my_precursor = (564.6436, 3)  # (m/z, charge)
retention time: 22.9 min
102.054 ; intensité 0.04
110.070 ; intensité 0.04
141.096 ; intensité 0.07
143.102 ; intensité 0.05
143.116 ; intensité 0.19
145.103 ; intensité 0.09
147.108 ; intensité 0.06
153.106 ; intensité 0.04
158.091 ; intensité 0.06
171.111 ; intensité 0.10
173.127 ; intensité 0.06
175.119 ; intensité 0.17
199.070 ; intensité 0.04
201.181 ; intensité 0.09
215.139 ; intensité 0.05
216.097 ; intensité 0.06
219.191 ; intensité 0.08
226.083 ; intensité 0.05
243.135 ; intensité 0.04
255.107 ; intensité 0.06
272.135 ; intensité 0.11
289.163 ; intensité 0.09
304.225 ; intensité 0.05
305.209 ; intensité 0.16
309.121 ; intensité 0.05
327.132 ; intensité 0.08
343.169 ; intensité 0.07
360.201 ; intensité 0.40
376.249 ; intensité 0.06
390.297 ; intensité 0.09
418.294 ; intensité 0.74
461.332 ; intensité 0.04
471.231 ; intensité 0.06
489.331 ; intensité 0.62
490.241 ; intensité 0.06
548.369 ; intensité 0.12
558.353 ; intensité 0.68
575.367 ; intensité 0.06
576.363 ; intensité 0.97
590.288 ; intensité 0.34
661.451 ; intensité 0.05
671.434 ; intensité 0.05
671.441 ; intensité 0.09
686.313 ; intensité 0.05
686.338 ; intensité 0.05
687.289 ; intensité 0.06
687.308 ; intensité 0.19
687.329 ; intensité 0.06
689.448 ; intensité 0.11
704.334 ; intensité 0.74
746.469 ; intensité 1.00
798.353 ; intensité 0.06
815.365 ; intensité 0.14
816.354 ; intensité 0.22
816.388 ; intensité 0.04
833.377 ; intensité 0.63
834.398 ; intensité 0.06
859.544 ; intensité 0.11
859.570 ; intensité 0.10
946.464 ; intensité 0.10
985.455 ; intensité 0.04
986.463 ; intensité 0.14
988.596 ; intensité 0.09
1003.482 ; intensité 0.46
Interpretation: (itraq8)-LASIGLENTEANR (99%)
Mods: an iTRAQ 8-plex tag on the N-terminus | Chemical formula: C64[13C]7H122N21[15N]O25 | Theoretical neutral mass: 1690.9157 Da | Precursor mass error: -4.0 ppm | Share of listed intensity explained: 84% | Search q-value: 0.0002
Assignments:
102.05 → Imm-E
143.12 → internal IG-CO
158.09 → y1-NH3
171.11 → internal IG
175.12 → y1
215.14 → internal LE-CO
216.10 → internal NT
243.14 → internal LE
272.14 → y2-NH3
289.16 → y2
343.17 → y3-NH3
360.20 → y3
390.30 → a1
418.29 → b1
461.33 → a2
471.23 → y4-H2O
489.33 → b2
548.37 → a3
558.35 → b3-H2O
576.36 → b3
590.29 → y5
661.45 → a4
671.44 → b4-H2O
686.31 → y6-H2O
687.31 → y6-NH3
689.45 → b4
704.33 → y6
746.47 → b5
815.37 → y7-H2O
816.35 → y7-NH3
833.38 → y7
859.54 → b6
946.46 → y8
985.46 → y9-H2O
986.46 → y9-NH3
988.60 → b7
1003.48 → y9

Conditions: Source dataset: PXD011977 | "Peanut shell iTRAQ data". Sample from Arachis hypogaea. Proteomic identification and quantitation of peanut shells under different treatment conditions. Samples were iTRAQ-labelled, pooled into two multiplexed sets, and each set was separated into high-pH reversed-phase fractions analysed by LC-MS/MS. Experimental condition: run type: fraction series; material: shell; extract: high-pH reversed-phase peptide fraction; itraq channels: mixed treatment conditions. Protein cleavage by trypsin. Note that the instrument was TripleTOF 5600.